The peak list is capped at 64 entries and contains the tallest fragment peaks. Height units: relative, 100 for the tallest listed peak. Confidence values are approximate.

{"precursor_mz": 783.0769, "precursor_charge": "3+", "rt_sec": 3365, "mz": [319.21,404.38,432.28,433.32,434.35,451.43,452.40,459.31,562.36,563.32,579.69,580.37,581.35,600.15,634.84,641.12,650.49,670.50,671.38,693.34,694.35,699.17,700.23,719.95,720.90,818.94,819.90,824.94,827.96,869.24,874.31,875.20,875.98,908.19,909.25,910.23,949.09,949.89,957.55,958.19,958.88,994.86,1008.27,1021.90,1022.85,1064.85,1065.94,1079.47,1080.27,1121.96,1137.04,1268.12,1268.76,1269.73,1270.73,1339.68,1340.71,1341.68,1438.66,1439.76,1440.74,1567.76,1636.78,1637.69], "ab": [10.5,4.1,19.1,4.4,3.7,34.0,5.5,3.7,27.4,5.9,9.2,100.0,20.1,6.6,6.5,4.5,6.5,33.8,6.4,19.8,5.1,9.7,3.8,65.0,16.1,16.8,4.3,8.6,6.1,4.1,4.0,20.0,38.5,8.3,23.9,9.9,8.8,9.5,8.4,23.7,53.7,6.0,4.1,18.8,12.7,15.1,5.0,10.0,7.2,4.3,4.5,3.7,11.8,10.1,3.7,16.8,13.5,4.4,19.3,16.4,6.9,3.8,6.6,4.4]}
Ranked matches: {"[Acetyl]-M[Oxidation]ELPAVGEHVFAVESIEK[iTRAQ8plex]": "99%"}
Modifications: acetylation on the N-terminus, oxidation on M1 and an iTRAQ 8-plex tag on K18
Matched intensity: 65%
Bonds covered: 11 of 17
Stretches of unproven order: M1-E2, P4-A5, G7-F11
Explained peaks: b2 = 319.21 | a3 = 404.38 | b3 = 432.28 | y1 = 451.43 | y1 13C = 452.40 | y2-H2O = 562.36 | y2 = 580.37 | y2 13C = 581.35 | b5 = 600.15 | b11++ = 634.84 | b12++ = 670.50 | y3 = 693.34 | y3 13C = 694.35 | b6 = 699.17 | b6 13C = 700.23 | b13++ = 719.95 | b15-H2O++ = 818.94 | y12++ = 824.94 | b15++ = 827.96 | b17++ = 949.09 | y15++ = 958.88 | y7 or y17++ = 1079.47 | b11 = 1268.76 | b11 13C = 1269.73 | b12 = 1339.68 | b12 13C = 1340.71 | b13 = 1438.66 | b13 13C = 1439.76 | b14 = 1567.76 | b15-H2O = 1636.78 | b15-H2O 13C = 1637.69

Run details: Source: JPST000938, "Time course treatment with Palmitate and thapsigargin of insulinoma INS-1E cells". The sample was taken from Rattus rattus. Rat INS-1E insulinoma cells were treated with palmitate or thapsigargin over a time course (0, 4, 16, 24 h) in biological duplicate, each set labelled with iTRAQ 8-plex. The study maps the beta-cell proteome response to lipotoxicity and ER stress. Conditions of this sample: material: INS-1E insulinoma cells; strain: INS-1E. Proteolytic enzyme: trypsin. Data were collected with CID fragmentation on LTQ Orbitrap Velos. MS2 resolution: low (0.5 m/z tolerance).